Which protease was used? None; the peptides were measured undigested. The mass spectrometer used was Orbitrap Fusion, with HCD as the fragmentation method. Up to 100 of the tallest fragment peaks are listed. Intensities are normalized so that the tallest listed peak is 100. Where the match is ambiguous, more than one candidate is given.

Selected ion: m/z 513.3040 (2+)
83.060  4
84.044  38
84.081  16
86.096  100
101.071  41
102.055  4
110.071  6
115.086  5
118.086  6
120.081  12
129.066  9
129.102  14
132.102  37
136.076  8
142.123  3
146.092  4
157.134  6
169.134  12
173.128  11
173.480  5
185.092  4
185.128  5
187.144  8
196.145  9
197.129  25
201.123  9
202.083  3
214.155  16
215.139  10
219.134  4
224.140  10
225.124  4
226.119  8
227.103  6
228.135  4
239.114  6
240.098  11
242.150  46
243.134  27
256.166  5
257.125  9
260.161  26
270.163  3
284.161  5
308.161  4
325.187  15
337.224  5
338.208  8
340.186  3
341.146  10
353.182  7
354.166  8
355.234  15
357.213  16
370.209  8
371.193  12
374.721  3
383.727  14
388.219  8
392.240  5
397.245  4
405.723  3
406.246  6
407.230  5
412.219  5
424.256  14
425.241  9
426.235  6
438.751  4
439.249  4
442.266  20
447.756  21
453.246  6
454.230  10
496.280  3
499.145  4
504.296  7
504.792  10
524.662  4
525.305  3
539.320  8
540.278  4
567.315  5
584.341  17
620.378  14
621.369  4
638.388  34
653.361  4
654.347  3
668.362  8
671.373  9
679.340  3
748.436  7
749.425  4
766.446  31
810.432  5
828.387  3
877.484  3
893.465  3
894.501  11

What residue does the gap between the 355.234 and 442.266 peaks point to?
The distance between the peaks is 87.032, which fits the residue mass of serine (S), 87.032.

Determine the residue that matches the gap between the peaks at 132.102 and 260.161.
Gap of 128.059 observed, consistent with residue mass 128.059 for glutamine (Q).

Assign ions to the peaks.
84.044 = immonium Q-NH3; 86.096 = immonium L/I; 101.071 = a1; 132.102 = y1; 169.134 = int. PV-CO; 173.128 = int. IS-CO; 185.092 = int. SP; 197.129 = int. PV; 201.123 = int. IS; 214.155 = a2; 224.140 = b2-H2O; 225.124 = b2-NH3; 228.135 = int. VQ; 242.150 = b2; 243.134 = y2-NH3; 257.125 = int. QQ; 260.161 = y2; 284.161 = int. SPV; 325.187 = int. PVQ; 337.224 = b3-H2O; 338.208 = b3-NH3; 355.234 = b3; 370.209 = y3-H2O; 371.193 = y3-NH3; 388.219 = y3; 397.245 = int. ISPV; 412.219 = int. SPVQ; 424.256 = b4-H2O; 425.241 = b4-NH3; 442.266 = b4; 453.246 = int. PVQQ; 504.296 = precursor-H2O(2+); 504.792 = precursor-NH3(2+); 539.320 = b5; 567.315 = y5-NH3; 584.341 = y5; 620.378 = b6-H2O; 638.388 = b6; 653.361 = y6-H2O; 654.347 = y6-NH3; 671.373 = y6; 748.436 = b7-H2O; 749.425 = b7-NH3; 766.446 = b7; 877.484 = b8-NH3; 894.501 = b8

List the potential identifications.
QLISPVQQL - very high